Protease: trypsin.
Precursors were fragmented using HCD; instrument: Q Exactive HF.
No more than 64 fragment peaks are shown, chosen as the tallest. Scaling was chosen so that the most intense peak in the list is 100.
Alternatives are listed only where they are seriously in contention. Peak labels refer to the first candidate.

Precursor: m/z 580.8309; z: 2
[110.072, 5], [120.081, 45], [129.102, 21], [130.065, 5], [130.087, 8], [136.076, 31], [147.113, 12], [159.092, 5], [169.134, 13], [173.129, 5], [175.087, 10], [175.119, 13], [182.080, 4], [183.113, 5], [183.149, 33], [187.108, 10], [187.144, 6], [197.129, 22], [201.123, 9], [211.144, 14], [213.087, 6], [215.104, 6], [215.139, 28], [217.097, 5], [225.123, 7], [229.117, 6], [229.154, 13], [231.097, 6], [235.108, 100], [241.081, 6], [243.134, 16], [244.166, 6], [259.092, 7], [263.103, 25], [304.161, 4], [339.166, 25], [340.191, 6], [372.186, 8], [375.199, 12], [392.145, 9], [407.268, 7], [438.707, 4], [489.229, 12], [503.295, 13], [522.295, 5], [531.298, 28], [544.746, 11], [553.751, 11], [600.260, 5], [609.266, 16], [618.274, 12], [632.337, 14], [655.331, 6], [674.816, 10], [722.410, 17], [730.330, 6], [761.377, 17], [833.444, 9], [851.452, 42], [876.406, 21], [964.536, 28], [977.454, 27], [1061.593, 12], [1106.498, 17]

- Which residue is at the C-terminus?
  K, that is, lysine.

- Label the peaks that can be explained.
  120.081: Imm-F, 851.452: y7, 531.298: y9++, 964.536: y8, 197.129: b2, 129.102: y1-H2O, 722.410: y6, 169.134: a2, 147.113: y1, 1061.593: y9, 833.444: y7-H2O, 130.087: y1-NH3, 407.268: y3, 655.331: int PIESLD, 522.295: y4

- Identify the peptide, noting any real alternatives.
  #1 VPIESLDFLK, 99%

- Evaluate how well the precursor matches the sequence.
  The error is -1.4 ppm relative to the theoretical m/z of 580.8317.

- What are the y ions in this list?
  y1, y3, y4, y6, y7, y8 and y9.

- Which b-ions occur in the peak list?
  b2.